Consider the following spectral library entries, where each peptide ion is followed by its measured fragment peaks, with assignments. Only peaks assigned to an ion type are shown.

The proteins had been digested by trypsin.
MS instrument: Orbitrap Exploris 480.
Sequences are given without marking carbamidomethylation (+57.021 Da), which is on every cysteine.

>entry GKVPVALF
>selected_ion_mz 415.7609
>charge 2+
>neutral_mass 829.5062
120.081[999] (F immonium); 166.086[884] (y1); 267.182[70] (b3-H2O); 268.166[377] (b3-NH3); 279.171[130] (y2);
285.192[120] (b3); 296.197[44] (int(VPV)); 367.233[86] (int(VPVA)); 381.249[185] (int(PVAL)); 382.247[44] (b4);
481.313[155] (b5); 534.339[135] (b6-H2O); 552.350[545] (b6); 637.441[67] (a7); 647.423[59] (b7-H2O);
665.437[152] (b7)
Conf.: 98%

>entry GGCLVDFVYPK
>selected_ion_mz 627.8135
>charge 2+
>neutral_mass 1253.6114
120.081[999] (F immonium); 129.102[390] (y1-H2O); 130.086[155] (y1-NH3); 133.043[408] (C(cam) immonium); 136.076[330] (Y immonium);
147.113[307] (y1); 244.166[675] (y2); 247.086[110] (a3); 275.081[545] (b3); 362.171[281] (int(VDF));
407.229[371] (y3); 461.239[123] (int(VDFV)); 653.366[131] (y5); 768.391[349] (y6); 867.460[493] (y7);
980.545[151] (y8)
Conf.: 99%